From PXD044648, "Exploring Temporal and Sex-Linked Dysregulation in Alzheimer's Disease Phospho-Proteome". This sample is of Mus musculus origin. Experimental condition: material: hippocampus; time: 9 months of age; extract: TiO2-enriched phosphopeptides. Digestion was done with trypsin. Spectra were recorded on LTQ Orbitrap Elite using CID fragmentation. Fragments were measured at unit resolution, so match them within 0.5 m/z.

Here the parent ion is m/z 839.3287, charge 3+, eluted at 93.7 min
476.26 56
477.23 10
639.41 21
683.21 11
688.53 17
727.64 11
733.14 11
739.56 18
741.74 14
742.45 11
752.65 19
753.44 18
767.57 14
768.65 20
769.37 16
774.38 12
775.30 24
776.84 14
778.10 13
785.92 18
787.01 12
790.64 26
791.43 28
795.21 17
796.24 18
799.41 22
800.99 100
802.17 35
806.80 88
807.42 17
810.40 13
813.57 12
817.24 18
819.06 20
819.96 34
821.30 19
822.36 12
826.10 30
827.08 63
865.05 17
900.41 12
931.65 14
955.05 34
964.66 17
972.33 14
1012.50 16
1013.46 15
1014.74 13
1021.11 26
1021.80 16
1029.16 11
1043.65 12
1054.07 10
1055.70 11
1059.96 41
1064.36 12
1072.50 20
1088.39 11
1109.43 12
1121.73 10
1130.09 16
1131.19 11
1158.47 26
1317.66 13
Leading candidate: (ac)-ASGDDS(ph)PIFEDDES(ph)PLYSLEK
Confidence: 95%
Also possible: (ac)-AS(ph)GDDSPIFEDDES(ph)PLYSLEK (prob. 5%)
Too few site-determining ions to place the modification firmly.
PTMs: acetylation on the N-terminus, phosphorylation on S6 and phosphorylation on S14; Error: +1.5 ppm; Bonds covered: 7 of 20; Observed mass: 2514.964 Da; Order not shown by the fragments: A1-G3, D4-S6, P7-F9, D11-P15, S18-K21
Assigned peaks (top candidate):
  476.26 y4
  477.23 y4 13C
  639.41 y5
  688.53 y11^2
  752.65 y6
  806.80 precursor-98^3
  931.65 y15^2
  972.33 b17-98^2
  1012.50 b9
  1021.11 b17^2
  1130.09 y18^2
  1158.47 y19^2 or b11-98